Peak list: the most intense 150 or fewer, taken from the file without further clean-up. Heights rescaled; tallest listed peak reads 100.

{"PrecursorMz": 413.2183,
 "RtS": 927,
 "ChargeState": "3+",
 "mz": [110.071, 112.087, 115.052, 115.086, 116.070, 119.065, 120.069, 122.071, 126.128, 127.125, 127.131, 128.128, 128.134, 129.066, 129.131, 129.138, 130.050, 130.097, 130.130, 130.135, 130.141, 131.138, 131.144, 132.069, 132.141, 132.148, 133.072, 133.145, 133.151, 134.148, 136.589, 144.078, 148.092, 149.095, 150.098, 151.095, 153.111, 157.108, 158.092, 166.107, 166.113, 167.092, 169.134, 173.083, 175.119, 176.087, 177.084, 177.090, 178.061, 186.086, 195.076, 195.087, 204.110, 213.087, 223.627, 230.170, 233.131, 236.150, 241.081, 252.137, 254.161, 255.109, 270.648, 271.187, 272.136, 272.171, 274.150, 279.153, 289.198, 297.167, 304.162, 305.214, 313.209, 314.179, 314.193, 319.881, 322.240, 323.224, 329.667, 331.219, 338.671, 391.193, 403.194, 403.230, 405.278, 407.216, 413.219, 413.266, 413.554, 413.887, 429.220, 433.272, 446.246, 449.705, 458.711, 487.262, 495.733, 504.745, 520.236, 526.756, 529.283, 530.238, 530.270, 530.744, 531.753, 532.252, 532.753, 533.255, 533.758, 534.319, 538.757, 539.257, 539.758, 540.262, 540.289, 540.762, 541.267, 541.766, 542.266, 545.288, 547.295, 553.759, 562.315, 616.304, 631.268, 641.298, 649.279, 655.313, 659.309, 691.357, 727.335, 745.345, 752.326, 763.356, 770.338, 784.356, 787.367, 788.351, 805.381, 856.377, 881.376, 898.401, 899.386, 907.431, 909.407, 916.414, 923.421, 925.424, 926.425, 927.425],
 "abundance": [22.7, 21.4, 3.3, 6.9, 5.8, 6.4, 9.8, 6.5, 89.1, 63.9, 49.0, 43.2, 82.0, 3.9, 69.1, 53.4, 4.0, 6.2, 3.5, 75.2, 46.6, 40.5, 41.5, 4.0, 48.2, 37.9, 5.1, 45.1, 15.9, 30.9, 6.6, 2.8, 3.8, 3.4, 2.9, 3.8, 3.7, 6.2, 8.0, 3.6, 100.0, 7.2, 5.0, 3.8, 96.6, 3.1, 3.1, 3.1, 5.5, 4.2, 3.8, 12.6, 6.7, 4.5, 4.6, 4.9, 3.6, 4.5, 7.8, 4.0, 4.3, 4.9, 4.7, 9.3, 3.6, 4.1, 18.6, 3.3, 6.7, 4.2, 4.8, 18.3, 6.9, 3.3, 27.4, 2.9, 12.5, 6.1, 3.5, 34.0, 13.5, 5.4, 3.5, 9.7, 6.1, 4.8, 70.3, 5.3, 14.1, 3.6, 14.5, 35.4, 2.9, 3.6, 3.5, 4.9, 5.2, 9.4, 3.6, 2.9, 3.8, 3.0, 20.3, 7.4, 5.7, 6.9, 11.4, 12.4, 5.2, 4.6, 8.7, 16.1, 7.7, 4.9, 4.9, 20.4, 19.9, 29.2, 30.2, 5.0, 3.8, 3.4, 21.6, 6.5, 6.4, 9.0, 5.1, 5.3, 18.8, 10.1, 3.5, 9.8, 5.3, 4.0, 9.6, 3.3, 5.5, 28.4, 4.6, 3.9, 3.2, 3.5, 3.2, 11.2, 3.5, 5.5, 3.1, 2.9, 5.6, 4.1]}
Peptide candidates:
1. (+304.21)-QEETDRR	99%
Modifications: a TMTpro tag on the N-terminus
Calculated monoisotopic mass: 1236.6383 Da
Mass error: -4.2 ppm
Matched intensity: 70%
Backbone bonds with an ion: 6 of 6
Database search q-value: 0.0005
From protein: LIM domain only protein 7 (LMO7, Q8WWI1)
Residues: 159-165
Taxon: Homo sapiens
Explained peaks: y2²⁺ 166.113, y1 175.119, tag reporter 126.128, tag reporter 128.134, tag reporter 130.135, prec³⁺ 413.219, tag reporter 129.131, tag reporter 127.125, tag reporter 129.138, tag reporter 127.131, tag reporter 132.141, tag reporter 130.141, tag reporter 133.145, tag reporter 128.128, tag reporter 131.144, tag reporter 131.138, tag reporter 132.148, b1 433.272, y2 331.219, tag reporter 134.148, y6-NH3 788.351, y2-NH3 314.193, b2 562.315, imm R-NH3 112.087, y4-NH3 530.270, y5-NH3 659.309, y4²⁺ 274.150, tag ion 305.214, tag reporter 133.151, y3-NH3 429.220, prec³⁺ isotope 413.554, y5²⁺ 338.671, b5 907.431, b3 691.357, y1-NH3 158.092, y2-H2O 313.209, y1-H2O 157.108, a1 405.278, y6-H2O 787.367, b2-NH3 545.288, prec-H2O³⁺ 407.216, y6 805.381, a2 534.319, y3²⁺ 223.627, y4-H2O 529.283, y4 547.295, int. DR 272.136, prec³⁺ 2nd isotope 413.887, y6²⁺ 403.194, y5-H2O²⁺ 329.667, tag reporter 130.130, y3 446.246

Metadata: The sample was taken from Homo sapiens. Protease used: trypsin. The instrument in this experiment was Orbitrap Exploris 480; ions were fragmented by HCD.